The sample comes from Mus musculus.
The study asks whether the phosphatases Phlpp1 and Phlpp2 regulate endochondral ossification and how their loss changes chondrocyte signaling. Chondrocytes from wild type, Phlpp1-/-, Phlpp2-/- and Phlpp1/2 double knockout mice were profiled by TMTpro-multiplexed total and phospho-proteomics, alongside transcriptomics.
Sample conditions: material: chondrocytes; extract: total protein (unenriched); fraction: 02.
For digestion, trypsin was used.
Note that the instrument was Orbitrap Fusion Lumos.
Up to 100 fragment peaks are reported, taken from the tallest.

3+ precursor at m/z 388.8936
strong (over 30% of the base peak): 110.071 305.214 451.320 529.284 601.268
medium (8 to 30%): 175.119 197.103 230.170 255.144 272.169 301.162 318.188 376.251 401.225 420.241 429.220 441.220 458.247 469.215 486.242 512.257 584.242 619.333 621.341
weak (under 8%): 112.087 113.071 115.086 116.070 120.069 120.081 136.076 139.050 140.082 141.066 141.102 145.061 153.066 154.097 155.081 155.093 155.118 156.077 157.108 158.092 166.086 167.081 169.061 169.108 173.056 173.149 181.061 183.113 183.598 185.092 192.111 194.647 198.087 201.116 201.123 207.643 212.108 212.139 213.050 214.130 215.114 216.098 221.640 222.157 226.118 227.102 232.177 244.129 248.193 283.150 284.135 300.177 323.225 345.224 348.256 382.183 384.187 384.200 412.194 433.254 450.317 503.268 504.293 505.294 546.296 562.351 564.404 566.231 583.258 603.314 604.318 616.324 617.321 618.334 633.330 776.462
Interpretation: RGSQGDIK[TMTpro]
Estimated confidence: almost certain
Monoisotopic mass: 1163.6583 Da
Matched intensity: 47%
Bond coverage: 6 of 7
Measured neutral mass: 1163.659 Da
What each peak is:
- 112.087: imm R-NH3
- 197.103: b2-NH3
- 214.130: b2
- 215.114: b4++
- 283.150: b3-H2O
- 284.135: b3-NH3
- 301.162: b3
- 305.214: cleaved tag
- 401.225: a4
- 412.194: b4-NH3
- 429.220: b4
- 451.320: y1
- 458.247: a5
- 469.215: b5-NH3
- 486.242: b5
- 564.404: y2
- 583.258: b6-H2O
- 584.242: b6-NH3
- 601.268: b6